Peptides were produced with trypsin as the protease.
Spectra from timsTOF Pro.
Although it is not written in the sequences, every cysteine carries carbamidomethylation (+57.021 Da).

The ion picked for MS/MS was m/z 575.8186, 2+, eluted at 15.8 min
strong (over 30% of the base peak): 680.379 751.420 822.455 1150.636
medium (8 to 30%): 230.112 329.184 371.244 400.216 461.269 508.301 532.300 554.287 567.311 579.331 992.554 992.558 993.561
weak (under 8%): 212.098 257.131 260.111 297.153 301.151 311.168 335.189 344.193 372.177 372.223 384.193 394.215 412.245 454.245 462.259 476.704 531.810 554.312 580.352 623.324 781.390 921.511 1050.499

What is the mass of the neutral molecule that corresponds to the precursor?
Computed: 1149.623 Da. Method: (m/z − 1.00728) × 2.

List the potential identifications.
SAAVAATAHPVR (0.99)

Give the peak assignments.
b3-H2O (212.098), b3 (230.112), b4-H2O (311.168), b4 (329.184), y3 (371.244), a5 (372.223), b5 (400.216), y9(2+) (461.269), y4 (508.301), y11(2+) (532.300), b7-H2O (554.287), parent-NH3(2+) (567.311), y5 (579.331), y6 (680.379), y7 (751.420), y8 (822.455), y9 (921.511), y10 (992.558)